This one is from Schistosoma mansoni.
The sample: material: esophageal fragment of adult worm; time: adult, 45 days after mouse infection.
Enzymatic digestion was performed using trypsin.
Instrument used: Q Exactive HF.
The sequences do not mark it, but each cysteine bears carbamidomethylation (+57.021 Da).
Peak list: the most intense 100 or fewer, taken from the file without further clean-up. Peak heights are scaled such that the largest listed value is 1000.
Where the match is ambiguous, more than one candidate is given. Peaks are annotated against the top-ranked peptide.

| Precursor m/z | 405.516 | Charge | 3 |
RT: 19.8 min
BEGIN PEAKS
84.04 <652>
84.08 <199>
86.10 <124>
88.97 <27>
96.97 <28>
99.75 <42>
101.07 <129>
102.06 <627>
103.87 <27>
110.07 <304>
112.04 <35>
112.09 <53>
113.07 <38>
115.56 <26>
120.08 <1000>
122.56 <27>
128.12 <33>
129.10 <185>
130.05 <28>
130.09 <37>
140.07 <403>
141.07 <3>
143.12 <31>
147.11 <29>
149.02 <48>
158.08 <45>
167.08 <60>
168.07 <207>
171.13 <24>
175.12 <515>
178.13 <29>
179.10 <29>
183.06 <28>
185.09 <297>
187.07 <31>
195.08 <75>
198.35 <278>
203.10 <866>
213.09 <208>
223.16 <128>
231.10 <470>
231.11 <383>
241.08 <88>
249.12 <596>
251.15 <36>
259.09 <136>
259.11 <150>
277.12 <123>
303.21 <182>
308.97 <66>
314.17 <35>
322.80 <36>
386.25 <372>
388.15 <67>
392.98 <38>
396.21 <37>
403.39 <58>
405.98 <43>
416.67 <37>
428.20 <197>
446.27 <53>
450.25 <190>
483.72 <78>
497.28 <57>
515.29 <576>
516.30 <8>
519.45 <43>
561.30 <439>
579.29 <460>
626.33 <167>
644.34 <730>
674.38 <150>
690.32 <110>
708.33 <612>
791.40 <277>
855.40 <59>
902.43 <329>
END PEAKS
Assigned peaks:
- 175.12: y1 +R
- 303.21: y2 +K
- 450.25: y3 +M[Oxidation]
- 579.29: y4 +E
- 708.33: y5 +E
- 855.40: y6 +F
- 428.20: y6^2
- 231.10: b2 +TE
- 386.25: y3-64
- 515.29: y4-64
- 644.34: y5-64
- 690.32: y5-18
- 791.40: y6-64
- 396.21: y6-64^2
- 483.72: y7-18^2
- 213.09: b2-18
- 203.10: a2
- 84.04: imm(E-18)
- 84.08: imm(K-17)
- 102.06: imm(E)
- 112.09: imm(R-17)
- 120.08: imm(F)
- 516.30: y4-64 isotope
ID: TEEFEEM[Oxidation]KR (confidence 0.99)
PTMs: oxidation on M7 | Elemental formula: C50H79N13O20S | Calculated mass: 1213.5285 Da | Share of listed intensity explained: 59% | Backbone bonds with an ion: 7 of 8 | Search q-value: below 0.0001 | Order not fixed by the main ion series: T1-E2